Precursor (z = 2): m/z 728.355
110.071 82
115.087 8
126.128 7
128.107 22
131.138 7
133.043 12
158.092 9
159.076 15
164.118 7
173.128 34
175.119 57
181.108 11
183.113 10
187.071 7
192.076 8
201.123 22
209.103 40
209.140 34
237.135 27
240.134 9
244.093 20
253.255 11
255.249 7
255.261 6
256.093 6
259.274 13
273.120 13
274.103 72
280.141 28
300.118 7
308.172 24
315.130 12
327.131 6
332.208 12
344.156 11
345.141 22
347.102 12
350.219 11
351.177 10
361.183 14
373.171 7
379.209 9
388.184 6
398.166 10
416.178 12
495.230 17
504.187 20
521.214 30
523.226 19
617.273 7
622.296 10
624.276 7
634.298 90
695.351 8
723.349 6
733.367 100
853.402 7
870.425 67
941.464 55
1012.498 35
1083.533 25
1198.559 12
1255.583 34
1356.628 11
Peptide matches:
1) VTGDAAAHVLC(+57.02)ADR 99%
Modified residues: carbamidomethylation on C11
Elemental formula: C59H98N20O21S
Bond coverage: 12 of 13
Protein's organism: Mytilus galloprovincialis
Stretches of unproven order: A12-D13
Identified fragments:
| m/z | ion |
|---|---|
| 110.071 | imm H |
| 133.043 | imm C(cam) |
| 158.092 | y1-NH3+ |
| 159.076 | internal TG |
| 173.128 | a2+ |
| 175.119 | y1+ |
| 181.108 | internal AH-CO |
| 183.113 | b2-H2O+ |
| 187.071 | internal DA |
| 201.123 | b2+ |
| 209.103 | internal AH |
| 209.140 | internal HV-CO |
| 237.135 | internal HV |
| 240.134 | b3-H2O+ |
| 244.093 | internal GDA |
| 256.093 | internal TGD-H2O |
| 273.120 | y2-NH3+ |
| 274.103 | internal TGD |
| 280.141 | internal AAH |
| 308.172 | internal AHV |
| 315.130 | internal GDAA |
| 344.156 | y3-NH3+ |
| 345.141 | internal TGDA |
| 347.102 | internal C(+57.02)AD |
| 350.219 | internal HVL |
| 351.177 | internal AAAH |
| 361.183 | y3+ |
| 373.171 | b4+ |
| 379.209 | internal AAHV |
| 504.187 | y4-NH3+ |
| 521.214 | y4+ |
| 617.273 | y5-NH3+ |
| 634.298 | y5+ |
| 733.367 | y6+ |
| 853.402 | y7-NH3+ |
| 870.425 | y7+ |
| 941.464 | y8+ |
| 1012.498 | y9+ |
| 1083.533 | y10+ |
| 1198.559 | y11+ |
| 1255.583 | y12+ |
| 1356.628 | y13+ |

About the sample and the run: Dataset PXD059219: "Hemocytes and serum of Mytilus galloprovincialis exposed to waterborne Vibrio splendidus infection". Sample: Mytilus galloprovincialis. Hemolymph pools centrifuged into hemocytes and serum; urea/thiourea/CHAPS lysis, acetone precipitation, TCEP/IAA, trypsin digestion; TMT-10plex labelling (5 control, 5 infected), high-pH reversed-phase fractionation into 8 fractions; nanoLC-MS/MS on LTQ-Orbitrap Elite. The sample: run type: fraction series; material: hemocytes; tmt mix: 5 control and 5 Vibrio splendidus infected pools; fraction: high pH fraction 1. Protease: trypsin. Run on LTQ Orbitrap Elite.